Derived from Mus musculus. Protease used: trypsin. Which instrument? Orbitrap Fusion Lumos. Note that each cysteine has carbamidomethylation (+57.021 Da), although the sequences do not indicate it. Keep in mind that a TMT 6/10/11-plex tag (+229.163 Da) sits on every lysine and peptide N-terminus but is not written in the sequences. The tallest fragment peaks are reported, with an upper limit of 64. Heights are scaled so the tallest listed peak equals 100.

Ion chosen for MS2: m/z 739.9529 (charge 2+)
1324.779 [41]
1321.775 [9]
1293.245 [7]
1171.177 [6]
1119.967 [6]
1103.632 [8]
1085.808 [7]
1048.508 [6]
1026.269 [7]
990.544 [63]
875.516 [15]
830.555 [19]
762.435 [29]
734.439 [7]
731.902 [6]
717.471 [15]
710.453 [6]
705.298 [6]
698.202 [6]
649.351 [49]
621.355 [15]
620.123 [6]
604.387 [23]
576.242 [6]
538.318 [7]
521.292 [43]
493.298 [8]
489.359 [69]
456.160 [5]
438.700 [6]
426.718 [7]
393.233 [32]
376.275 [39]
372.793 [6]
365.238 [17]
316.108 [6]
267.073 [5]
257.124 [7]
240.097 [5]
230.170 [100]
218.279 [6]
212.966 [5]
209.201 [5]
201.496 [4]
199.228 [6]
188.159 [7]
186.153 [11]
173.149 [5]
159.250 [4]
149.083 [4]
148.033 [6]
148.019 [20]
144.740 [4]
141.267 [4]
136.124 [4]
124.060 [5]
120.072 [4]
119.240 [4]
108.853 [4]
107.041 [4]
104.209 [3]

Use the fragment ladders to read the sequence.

Precursor record: m/z 739.9529 | charge 2+ | neutral mass 1477.891 Da.

From the C-terminus, the y series, with water plus one proton (19.018) as its origin:
y1 376.275: +357.257 = K(+229.16)
y2 489.359: +113.084 = L/I
y3 604.387: +115.028 = D
y4 717.471: +113.084 = L/I
y5 830.555: +113.084 = L/I
What is left from the last y ion to MH+: 648.34 = a gap, not read here

b-ion ladder, read starting at the N-terminus, from a single proton (1.007):
b1 393.233: +392.226 = Y with the terminal +229.16
b2 521.292: +128.059 = Q
b3 649.351: +128.059 = Q
b4 762.435: +113.084 = L/I
b5 875.516: +113.081 = L/I
b6 990.544: +115.028 = D
b7 1103.632: +113.088 = L/I
Gap between the last b ion and the whole peptide (MH+, less water): 357.26 = K(+229.16)

Assigned peptide YQQLLDIK, theoretical mass 1477.891 Da. These steps cannot tell L from I.

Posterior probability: 99%
Identified fragments:
376.275,y1
489.359,y2
604.387,y3
717.471,y4
830.555,y5
393.233,b1
521.292,b2
649.351,b3
762.435,b4
875.516,b5
990.544,b6
1103.632,b7
365.238,a1
493.298,a2
621.355,a3
734.439,a4
257.124,internal QQ
230.170,intact tag